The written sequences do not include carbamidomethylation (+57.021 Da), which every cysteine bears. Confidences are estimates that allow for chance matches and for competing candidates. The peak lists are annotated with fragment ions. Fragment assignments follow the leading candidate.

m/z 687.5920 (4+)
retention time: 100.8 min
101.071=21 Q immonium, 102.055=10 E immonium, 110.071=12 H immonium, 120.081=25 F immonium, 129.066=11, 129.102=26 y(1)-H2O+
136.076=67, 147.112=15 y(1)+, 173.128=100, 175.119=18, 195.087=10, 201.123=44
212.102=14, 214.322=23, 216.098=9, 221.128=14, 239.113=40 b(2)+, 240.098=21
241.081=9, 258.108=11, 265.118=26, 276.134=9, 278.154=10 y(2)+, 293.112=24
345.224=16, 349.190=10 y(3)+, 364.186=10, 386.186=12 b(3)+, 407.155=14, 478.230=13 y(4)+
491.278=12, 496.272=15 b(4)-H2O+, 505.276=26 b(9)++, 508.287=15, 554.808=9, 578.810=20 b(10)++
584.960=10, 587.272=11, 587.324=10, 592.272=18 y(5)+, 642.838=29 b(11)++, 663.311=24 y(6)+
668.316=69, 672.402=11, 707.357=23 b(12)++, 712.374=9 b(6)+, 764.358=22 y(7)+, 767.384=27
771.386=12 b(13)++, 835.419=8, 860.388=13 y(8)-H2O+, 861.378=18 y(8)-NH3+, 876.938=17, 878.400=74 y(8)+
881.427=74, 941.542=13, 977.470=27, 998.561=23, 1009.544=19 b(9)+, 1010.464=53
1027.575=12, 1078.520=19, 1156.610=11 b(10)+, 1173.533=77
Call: THFKPTPSIFQEQNTINTANEAMK
ID confidence: 0.99
Mods: none
Theoretical neutral mass: 2746.3385 Da
Precursor error: +0.2 ppm
Explained intensity: 36%
Backbone bonds with an ion: 16 of 23
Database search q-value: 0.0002
Precursor neutral mass: 2746.339 Da
Residues the ladder does not order: T1-H2, K4-T6, P7-I9, N14-I16

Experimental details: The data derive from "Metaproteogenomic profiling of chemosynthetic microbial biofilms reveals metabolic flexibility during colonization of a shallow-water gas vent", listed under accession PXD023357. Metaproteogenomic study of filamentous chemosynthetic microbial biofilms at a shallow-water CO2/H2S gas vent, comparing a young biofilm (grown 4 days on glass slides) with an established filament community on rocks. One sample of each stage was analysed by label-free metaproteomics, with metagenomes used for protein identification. Conditions of this sample: organism: microbial mat metagenome (Epsilon- and Gammaproteobacteria); material: filamentous microbial biofilm; setting: shallow-water marine gas vent, about 3 m depth; extract: total protein, Laemmli buffer and urea, in-gel trypsin digest; method: label-free nanoLC-MS/MS, C18, Q Exactive HF, data-dependent acquisition. Digestion was done with trypsin.